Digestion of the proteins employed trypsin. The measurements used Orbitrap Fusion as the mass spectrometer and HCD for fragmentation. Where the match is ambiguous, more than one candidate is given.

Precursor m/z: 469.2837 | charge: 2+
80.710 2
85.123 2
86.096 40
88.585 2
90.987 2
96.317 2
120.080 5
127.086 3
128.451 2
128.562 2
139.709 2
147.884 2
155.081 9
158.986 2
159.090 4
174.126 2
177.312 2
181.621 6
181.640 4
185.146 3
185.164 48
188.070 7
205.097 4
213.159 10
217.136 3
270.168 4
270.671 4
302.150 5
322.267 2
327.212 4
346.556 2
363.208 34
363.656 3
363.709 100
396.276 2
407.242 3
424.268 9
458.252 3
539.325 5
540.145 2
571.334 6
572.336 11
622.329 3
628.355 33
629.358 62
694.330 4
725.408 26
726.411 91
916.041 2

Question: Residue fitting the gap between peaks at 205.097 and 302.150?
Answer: The peaks are 97.053 apart, matching proline (P) with residue mass 97.053.

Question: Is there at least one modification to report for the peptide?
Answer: The answer is no.

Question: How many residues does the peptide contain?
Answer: 8 amino acid residues.

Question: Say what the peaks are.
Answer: 205.10 is y1; 302.15 is y2; 458.25 is y3; 571.33 is y4; 628.36 is y5; 725.41 is y6; 363.21 is y6 2+; 213.16 is b2; 185.16 is a2; 327.21 is int(GLR); 424.27 is int(PGLR); 86.10 is immonium L/I; 159.09 is immonium W

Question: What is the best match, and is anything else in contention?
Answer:
1. VIPGLRPW - 99%

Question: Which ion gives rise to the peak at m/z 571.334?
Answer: At m/z 571.334: y4, corresponding to the last 4 residues (LRPW), charge 1+.

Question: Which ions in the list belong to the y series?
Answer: y1, y2, y3, y4, y5 and y6.